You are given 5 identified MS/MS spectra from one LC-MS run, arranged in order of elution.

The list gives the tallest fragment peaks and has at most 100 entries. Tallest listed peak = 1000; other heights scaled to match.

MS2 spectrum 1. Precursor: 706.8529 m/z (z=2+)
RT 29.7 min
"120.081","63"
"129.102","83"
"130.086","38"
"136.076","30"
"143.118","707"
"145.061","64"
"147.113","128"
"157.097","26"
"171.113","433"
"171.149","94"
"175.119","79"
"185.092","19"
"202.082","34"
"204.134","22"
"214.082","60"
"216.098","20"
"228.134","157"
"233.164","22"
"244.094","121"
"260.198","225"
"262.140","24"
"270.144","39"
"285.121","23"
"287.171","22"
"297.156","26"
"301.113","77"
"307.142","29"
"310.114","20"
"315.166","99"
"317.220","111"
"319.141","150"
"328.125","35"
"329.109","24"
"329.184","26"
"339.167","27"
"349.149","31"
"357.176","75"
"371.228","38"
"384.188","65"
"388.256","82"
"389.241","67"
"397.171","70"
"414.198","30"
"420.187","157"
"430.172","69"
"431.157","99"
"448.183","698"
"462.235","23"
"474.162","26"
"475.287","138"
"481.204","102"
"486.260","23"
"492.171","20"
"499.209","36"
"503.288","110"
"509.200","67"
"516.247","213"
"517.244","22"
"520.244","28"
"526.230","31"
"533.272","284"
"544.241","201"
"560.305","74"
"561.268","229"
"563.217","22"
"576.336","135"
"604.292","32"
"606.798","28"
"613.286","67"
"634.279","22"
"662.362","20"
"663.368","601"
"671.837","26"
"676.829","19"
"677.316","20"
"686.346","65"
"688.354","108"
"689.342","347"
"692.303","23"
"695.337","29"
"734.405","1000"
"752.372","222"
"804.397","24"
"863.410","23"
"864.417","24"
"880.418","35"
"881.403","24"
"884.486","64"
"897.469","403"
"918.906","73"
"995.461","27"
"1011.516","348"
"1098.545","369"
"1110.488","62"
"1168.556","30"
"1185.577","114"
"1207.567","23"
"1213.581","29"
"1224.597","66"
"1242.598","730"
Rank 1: AVGSSNYASTSAGLK, probability 99%
PTMs: none
Mass error: -2.2 ppm
Source protein: BRISC complex subunit Abraxas 2 (ABRAXAS2, Q15018)
Precursor neutral mass: 1411.691 Da
Stretches of unproven order: A1-V2
Ion assignments:
- 129.102: y1-H2O
- 130.086: y1-NH3
- 136.076: immonium Y
- 143.118: a2
- 145.061: int GS
- 147.113: y1
- 157.097: int VG
- 171.113: b2
- 202.082: int SN
- 216.098: int SAG
- 228.134: b3
- 260.198: y2
- 287.171: a4
- 297.156: b4-H2O
- 315.166: b4
- 317.220: y3
- 329.184: int SAGL
- 349.149: int NYA
- 371.228: y4-NH3
- 384.188: b5-H2O
- 388.256: y4
- 475.287: y5
- 516.247: b6
- 576.336: y6
- 613.286: y13-NH3++
- 663.368: y7
- 734.405: y8
- 897.469: y9
- 1011.516: y10
- 1098.545: y11
- 1168.556: y12-NH3
- 1185.577: y12
- 1224.597: y13-H2O
- 1242.598: y13

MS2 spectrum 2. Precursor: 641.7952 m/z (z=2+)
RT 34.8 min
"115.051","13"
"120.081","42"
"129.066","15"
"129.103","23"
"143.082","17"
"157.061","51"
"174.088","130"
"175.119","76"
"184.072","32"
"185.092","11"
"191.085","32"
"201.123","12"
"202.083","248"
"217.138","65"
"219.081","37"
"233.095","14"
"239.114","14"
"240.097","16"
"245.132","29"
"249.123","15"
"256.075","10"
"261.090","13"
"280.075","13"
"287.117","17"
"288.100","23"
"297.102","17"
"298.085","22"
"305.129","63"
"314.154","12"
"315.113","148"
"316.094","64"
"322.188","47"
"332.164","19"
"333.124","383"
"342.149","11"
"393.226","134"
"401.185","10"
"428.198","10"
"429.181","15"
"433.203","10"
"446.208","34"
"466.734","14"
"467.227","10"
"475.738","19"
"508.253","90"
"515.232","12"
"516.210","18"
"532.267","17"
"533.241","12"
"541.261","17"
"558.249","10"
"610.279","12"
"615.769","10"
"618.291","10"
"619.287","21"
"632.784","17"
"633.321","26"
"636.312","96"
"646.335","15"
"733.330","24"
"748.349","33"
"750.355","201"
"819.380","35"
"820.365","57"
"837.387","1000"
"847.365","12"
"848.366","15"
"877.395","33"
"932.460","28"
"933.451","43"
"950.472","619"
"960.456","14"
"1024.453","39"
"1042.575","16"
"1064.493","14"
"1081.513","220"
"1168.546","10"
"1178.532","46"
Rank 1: NSMLSNQDAFR, probability 99%
PTMs: none
Mass error: -1.0 ppm
Source protein: Differentially expressed in FDCP 6 homolog (DEF6, Q9H4E7)
Precursor neutral mass: 1281.576 Da
Stretches of unproven order: none
Ion assignments:
- 120.081: immonium F
- 174.088: a2
- 175.119: y1
- 184.072: b2-H2O
- 191.085: int SM-CO
- 201.123: int LS
- 202.083: b2
- 217.138: int ML-CO
- 219.081: int SM
- 245.132: int ML
- 305.129: a3
- 314.154: int SML-H2O
- 315.113: b3-H2O
- 316.094: b3-NH3
- 322.188: y2
- 332.164: int SML
- 333.124: b3
- 393.226: y3
- 428.198: b4-H2O
- 429.181: b4-NH3
- 446.208: b4
- 466.734: y8-H2O++
- 467.227: y8-NH3++
- 475.738: y8++
- 508.253: y4
- 515.232: b5-H2O
- 516.210: b5-NH3
- 533.241: b5
- 541.261: y9++
- 619.287: y5-NH3
- 636.312: y5
- 733.330: y6-NH3
- 750.355: y6
- 819.380: y7-H2O
- 820.365: y7-NH3
- 837.387: y7
- 932.460: y8-H2O
- 933.451: y8-NH3
- 950.472: y8
- 1064.493: y9-NH3
- 1081.513: y9
- 1168.546: y10

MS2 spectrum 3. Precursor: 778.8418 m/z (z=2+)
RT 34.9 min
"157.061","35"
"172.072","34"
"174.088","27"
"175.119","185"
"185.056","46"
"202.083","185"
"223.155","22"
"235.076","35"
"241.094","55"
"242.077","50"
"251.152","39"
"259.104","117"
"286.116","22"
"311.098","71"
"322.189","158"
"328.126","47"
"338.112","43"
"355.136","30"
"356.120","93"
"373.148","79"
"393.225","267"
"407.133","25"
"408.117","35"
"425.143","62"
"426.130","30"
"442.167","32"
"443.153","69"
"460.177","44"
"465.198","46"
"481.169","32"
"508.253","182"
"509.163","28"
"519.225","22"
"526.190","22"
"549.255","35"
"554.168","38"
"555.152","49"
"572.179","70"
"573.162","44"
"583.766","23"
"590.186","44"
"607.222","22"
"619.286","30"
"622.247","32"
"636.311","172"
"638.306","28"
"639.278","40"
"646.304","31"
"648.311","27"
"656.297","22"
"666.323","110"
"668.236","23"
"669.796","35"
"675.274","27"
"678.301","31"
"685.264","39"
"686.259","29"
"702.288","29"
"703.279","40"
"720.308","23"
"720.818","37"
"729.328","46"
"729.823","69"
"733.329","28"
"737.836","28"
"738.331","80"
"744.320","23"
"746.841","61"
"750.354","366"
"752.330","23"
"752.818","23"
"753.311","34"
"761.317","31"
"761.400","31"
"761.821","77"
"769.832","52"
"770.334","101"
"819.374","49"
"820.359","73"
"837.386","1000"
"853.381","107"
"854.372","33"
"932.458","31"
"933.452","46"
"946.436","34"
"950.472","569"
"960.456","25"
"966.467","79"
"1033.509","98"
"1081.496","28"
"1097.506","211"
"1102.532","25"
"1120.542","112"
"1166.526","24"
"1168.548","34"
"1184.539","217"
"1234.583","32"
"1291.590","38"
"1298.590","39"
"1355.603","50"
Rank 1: SNGNSM[Oxidation]LSNQDAFR, probability 99%
PTMs: oxidation on M6
Mass error: +0.3 ppm
Source protein: Differentially expressed in FDCP 6 homolog (DEF6, Q9H4E7)
Precursor neutral mass: 1555.669 Da
Stretches of unproven order: S1-N2
Ion assignments:
- 172.072: int NG
- 174.088: a2
- 175.119: y1
- 185.056: b2-NH3
- 202.083: b2
- 235.076: int SM[Oxidation]
- 241.094: b3-H2O
- 242.077: b3-NH3
- 259.104: b3
- 286.116: int NGN
- 322.189: y2
- 355.136: b4-H2O
- 356.120: b4-NH3
- 373.148: b4
- 393.225: y3
- 442.167: b5-H2O
- 443.153: b5-NH3
- 460.177: b5
- 508.253: y4
- 549.255: y9++
- 583.766: y10-H2O++
- 590.186: b6-NH3
- 619.286: y5-NH3
- 636.311: y5
- 646.304: y12-CH4SO++
- 656.297: b7-CH4SO
- 669.796: y12-NH3++
- 678.301: y12++
- 702.288: b7-H2O
- 703.279: b7-NH3
- 733.329: y6-NH3
- 746.841: parent-CH4SO++
- 750.354: y6
- 769.832: parent-H2O++
- 770.334: parent-NH3++
- 819.374: y7-H2O
- 820.359: y7-NH3
- 837.386: y7
- 932.458: y8-H2O
- 933.452: y8-NH3
- 950.472: y8
- 1033.509: y9-CH4SO
- 1097.506: y9
- 1120.542: y10-CH4SO
- 1166.526: y10-H2O
- 1184.539: y10
- 1234.583: y11-CH4SO
- 1298.590: y11
- 1355.603: y12

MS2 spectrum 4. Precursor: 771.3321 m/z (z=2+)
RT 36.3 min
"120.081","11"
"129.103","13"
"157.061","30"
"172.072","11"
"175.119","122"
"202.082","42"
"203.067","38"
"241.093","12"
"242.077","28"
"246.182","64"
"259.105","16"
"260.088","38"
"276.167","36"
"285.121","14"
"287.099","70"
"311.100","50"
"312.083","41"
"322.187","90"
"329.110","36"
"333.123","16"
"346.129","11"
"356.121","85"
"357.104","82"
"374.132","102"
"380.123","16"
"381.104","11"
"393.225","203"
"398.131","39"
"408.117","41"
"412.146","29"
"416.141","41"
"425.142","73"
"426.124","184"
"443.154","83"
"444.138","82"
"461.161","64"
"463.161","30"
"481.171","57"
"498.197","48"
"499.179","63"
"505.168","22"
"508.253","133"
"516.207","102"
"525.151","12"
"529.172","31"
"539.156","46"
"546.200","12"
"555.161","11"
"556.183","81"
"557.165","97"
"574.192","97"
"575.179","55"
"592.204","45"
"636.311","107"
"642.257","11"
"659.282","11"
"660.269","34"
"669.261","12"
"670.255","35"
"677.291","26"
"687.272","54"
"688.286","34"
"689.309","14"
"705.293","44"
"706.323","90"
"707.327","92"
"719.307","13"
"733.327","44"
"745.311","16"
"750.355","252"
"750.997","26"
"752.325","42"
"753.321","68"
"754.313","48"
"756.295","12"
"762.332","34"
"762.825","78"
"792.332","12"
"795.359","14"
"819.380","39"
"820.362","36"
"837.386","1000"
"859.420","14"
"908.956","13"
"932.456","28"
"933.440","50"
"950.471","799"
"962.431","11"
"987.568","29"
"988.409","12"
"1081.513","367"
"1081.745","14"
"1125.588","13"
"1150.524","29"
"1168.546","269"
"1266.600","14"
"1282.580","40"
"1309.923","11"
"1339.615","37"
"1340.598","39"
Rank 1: SN[Deamidated]GNSMLSNQDAFR, probability 98%
PTMs: deamidation on N2
Mass error: -5.2 ppm
Source protein: Differentially expressed in FDCP 6 homolog (DEF6, Q9H4E7)
Precursor neutral mass: 1540.650 Da
Stretches of unproven order: S1-N2
Ion assignments:
- 120.081: immonium F
- 172.072: int GN
- 175.119: y1
- 202.082: int NS
- 203.067: b2
- 241.093: int GNS-H2O
- 242.077: b3-H2O
- 259.105: int GNS
- 260.088: b3
- 287.099: int N[Deamidated]GN
- 322.187: y2
- 333.123: int NSM
- 356.121: b4-H2O
- 357.104: b4-NH3
- 374.132: b4
- 393.225: y3
- 443.154: b5-H2O
- 444.138: b5-NH3
- 461.161: b5
- 508.253: y4
- 574.192: b6-H2O
- 575.179: b6-NH3
- 592.204: b6
- 636.311: y5
- 677.291: a7
- 687.272: b7-H2O
- 705.293: b7
- 719.307: y13-NH3++
- 733.327: y6-NH3
- 750.355: y6
- 762.332: parent-H2O++
- 762.825: parent-NH3++
- 819.380: y7-H2O
- 820.362: y7-NH3
- 837.386: y7
- 932.456: y8-H2O
- 933.440: y8-NH3
- 950.471: y8
- 1081.513: y9
- 1150.524: y10-H2O
- 1168.546: y10
- 1282.580: y11
- 1339.615: y12

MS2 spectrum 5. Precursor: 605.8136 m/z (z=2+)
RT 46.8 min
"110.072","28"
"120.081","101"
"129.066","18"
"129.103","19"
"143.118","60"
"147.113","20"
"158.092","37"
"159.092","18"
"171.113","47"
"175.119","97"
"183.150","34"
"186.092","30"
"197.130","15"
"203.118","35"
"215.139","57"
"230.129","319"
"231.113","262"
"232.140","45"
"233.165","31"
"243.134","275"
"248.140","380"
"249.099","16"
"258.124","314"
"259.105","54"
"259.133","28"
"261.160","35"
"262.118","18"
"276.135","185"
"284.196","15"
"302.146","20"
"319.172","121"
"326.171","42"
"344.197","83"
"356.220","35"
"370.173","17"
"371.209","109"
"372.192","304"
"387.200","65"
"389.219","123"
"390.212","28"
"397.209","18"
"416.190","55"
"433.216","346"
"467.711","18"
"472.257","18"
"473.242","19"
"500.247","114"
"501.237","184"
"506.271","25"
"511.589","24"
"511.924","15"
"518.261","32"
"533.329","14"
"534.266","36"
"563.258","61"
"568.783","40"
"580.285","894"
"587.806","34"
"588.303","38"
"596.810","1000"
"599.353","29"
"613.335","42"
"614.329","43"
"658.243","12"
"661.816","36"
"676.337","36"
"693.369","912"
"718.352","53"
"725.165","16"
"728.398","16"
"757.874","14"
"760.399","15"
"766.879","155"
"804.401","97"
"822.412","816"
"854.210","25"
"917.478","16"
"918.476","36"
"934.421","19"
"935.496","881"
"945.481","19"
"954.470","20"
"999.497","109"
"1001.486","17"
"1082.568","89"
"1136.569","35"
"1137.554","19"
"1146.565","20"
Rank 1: QFLELFNSGR, probability 99%
PTMs: none
Mass error: -1.3 ppm
Source protein: Differentially expressed in FDCP 6 homolog (DEF6, Q9H4E7)
Precursor neutral mass: 1209.613 Da
Stretches of unproven order: none
Ion assignments:
- 120.081: immonium F
- 158.092: y1-NH3
- 175.119: y1
- 215.139: int LE-CO
- 232.140: y2
- 233.165: int FL-CO
- 243.134: int LE
- 248.140: a2
- 258.124: b2-H2O
- 259.105: b2-NH3
- 261.160: int FL
- 262.118: int FN
- 276.135: b2
- 302.146: y3-NH3
- 319.172: y3
- 356.220: int LEL
- 371.209: b3-H2O
- 372.192: b3-NH3
- 389.219: b3
- 416.190: y4-NH3
- 433.216: y4
- 500.247: b4-H2O
- 501.237: b4-NH3
- 518.261: b4
- 563.258: y5-NH3
- 580.285: y5
- 596.810: parent-H2O++
- 613.335: b5-H2O
- 676.337: y6-NH3
- 693.369: y6
- 760.399: b6-H2O
- 804.401: y7-H2O
- 822.412: y7
- 917.478: y8-H2O
- 918.476: y8-NH3
- 935.496: y8
- 1082.568: y9

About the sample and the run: Source species: Homo sapiens. Fragmentation | HCD.